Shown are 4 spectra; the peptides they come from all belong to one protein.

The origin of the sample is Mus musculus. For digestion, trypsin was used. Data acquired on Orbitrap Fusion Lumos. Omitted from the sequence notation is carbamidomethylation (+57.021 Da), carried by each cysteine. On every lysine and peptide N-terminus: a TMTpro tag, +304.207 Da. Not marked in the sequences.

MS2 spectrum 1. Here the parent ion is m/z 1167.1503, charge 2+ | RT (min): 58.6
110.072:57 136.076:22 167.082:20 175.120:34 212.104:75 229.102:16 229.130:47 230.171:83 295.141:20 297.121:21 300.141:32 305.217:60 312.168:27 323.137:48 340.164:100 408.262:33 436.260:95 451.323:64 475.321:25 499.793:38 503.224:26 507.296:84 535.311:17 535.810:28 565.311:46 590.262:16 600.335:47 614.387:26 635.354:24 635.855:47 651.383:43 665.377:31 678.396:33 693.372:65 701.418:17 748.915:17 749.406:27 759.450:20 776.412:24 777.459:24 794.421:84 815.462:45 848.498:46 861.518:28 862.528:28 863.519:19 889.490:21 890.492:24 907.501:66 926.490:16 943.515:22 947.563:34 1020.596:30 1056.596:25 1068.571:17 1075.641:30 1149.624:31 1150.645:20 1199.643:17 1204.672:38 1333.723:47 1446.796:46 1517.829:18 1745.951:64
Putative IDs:
1) MAWTLIEQLQGGSYK: almost certain
Identified fragments: 136.08 (immonium Y), 305.22 (intact tag), 408.26 (a1), 436.26 (b1), 451.32 (y1), 507.30 (b2), 614.39 (y2), 665.38 (a3), 693.37 (b3), 701.42 (y3), 776.41 (b4-H2O), 794.42 (b4), 815.46 (y5), 889.49 (b5-H2O), 890.49 (b5-H2O iso1), 907.50 (b5), 926.49 (y6-NH3), 943.52 (y6), 1020.60 (b6), 1056.60 (y7), 1149.62 (b7)

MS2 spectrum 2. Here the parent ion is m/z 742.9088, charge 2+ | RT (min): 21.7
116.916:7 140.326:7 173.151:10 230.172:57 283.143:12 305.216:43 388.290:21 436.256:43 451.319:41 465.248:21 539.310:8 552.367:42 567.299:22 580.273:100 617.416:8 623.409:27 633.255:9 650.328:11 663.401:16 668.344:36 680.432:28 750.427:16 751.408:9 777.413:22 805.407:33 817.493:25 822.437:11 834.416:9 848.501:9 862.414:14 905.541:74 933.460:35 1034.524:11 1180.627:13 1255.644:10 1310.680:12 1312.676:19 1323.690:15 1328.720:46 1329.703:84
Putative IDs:
1) CDPGQATK: almost certain
Identified fragments: 283.14 (internal PGQ), 305.22 (intact tag), 451.32 (y1), 465.25 (b1), 552.37 (y2), 580.27 (b2), 623.41 (y3), 834.42 (a5), 862.41 (b5), 905.54 (y6), 933.46 (b6)

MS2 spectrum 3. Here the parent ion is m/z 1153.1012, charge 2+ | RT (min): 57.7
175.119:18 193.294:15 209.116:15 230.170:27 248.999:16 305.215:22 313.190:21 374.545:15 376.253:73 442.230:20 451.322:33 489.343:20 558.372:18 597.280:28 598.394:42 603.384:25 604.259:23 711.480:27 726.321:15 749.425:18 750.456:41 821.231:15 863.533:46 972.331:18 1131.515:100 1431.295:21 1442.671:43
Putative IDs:
1) AINFLPVDYEIEYVCR: almost certain
Identified fragments: 175.12 (y1), 305.22 (intact tag), 376.25 (b1), 489.34 (b2), 597.28 (y4), 603.38 (b3), 604.26 (internal PVDYE), 726.32 (y5), 750.46 (b4), 863.53 (b5), 1131.52 (y8), 1442.67 (y11)

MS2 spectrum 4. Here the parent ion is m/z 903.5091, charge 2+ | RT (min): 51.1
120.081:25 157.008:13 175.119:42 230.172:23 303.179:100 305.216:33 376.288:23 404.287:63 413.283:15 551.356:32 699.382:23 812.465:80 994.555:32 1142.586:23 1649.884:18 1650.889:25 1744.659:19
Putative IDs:
1) VFLTGGDLPALDGAR: almost certain
Identified fragments: 120.08 (immonium F), 175.12 (y1), 303.18 (y3), 305.22 (intact tag), 376.29 (a1), 404.29 (b1), 551.36 (b2), 699.38 (y7), 812.47 (y8), 994.56 (b7), 1142.59 (y12)

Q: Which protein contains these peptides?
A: Gamma-aminobutyric acid type B receptor subunit 1 (Gabbr1, Q9WV18).

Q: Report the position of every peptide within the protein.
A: AINFLPVDYEIEYVCR (52-67), VFLTGGDLPALDGAR (111-125), CDPGQATK (219-226), MAWTLIEQLQGGSYK (533-547).

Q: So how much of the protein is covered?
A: The coverage comes to 54 of 960 residues, or 6%.